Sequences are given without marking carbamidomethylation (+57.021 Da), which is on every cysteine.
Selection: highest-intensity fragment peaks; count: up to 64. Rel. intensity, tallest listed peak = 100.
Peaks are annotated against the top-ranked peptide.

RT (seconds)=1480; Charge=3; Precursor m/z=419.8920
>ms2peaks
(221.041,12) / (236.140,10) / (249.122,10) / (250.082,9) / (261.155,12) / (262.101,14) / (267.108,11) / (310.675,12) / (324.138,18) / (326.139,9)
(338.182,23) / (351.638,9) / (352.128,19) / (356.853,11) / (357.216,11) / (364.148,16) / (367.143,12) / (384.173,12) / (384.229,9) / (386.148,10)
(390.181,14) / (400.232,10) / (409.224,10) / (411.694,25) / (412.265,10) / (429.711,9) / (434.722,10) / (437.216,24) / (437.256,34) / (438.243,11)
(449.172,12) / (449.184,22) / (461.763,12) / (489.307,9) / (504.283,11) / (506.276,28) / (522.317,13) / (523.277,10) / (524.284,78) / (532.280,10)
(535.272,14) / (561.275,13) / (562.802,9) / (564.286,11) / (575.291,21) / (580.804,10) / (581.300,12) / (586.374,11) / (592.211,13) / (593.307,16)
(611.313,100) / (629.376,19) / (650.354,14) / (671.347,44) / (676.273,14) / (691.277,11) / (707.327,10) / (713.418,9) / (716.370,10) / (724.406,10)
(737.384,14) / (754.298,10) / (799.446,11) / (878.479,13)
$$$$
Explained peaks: 338.182: y2+ | 437.256: y3+ | 524.284: y4+ | 611.313: y5+ | 724.406: y6+ | 878.479: y8+ | 437.216: b4+ | 506.276: y4-H2O+ | 593.307: y5-H2O+ | 564.286: y10-NH3++ | 716.370: b7-H2O+ | 409.224: a4+
Possible identities:
- IEHGPISSVYR: 0.99
PTMs: none
Molecular formula: C56H88N16O17
Calculated monoisotopic mass: 1256.6513 Da
Precursor error: +2.3 ppm
Backbone bonds with an ion: 7 of 10
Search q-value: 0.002
Measured neutral mass: 1256.654 Da
Order not fixed by the main ion series: I1-H3, Y10-R11

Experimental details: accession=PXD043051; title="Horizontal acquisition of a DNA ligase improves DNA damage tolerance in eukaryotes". The sample originates from Adineta vaga. Conditions of this sample: material: whole animal soluble protein extract. Protein digestion was performed with trypsin. Measurements were performed with timsTOF Pro as the instrument.